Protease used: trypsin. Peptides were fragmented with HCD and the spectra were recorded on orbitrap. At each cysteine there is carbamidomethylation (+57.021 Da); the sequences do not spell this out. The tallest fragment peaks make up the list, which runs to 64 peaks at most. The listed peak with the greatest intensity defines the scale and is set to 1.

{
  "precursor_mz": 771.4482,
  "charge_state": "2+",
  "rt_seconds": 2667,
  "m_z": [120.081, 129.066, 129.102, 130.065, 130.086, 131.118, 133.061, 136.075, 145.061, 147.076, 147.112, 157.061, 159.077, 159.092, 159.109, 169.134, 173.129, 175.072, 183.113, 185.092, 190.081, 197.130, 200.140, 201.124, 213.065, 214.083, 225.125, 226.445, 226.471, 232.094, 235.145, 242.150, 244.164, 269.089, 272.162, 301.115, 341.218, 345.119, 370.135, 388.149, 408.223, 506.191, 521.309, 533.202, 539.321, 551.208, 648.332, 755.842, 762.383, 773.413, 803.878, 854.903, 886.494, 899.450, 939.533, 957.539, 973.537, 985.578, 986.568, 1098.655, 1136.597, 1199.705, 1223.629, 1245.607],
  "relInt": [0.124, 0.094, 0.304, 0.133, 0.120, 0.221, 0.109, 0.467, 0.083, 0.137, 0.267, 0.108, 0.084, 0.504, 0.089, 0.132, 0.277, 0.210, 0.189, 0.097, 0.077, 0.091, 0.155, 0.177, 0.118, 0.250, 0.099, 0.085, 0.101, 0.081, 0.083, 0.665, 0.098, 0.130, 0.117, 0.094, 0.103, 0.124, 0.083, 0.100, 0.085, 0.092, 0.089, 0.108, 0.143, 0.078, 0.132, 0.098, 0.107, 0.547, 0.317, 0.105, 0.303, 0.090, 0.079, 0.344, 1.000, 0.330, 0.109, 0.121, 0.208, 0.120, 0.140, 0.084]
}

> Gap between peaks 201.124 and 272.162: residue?
The gap equals 71.038 and corresponds to alanine (A), which has a residue mass of 71.037.

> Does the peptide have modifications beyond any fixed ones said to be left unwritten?
Nope.

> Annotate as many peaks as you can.
773.413 is y7; 886.494 is y8 +L; 985.578 is y9 +V; 1098.655 is y10 +L; 1199.705 is y11 +T; 201.124 is b2 +TV; 272.162 is b3 +A; 183.113 is b2-H2O; 539.321 is b6-H2O; 173.129 is a2; 244.164 is a3; 242.150 is int. VAA

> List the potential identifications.
TVAATLVLPSAETLR
Match confidence: 99%

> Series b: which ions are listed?
b2 and b3.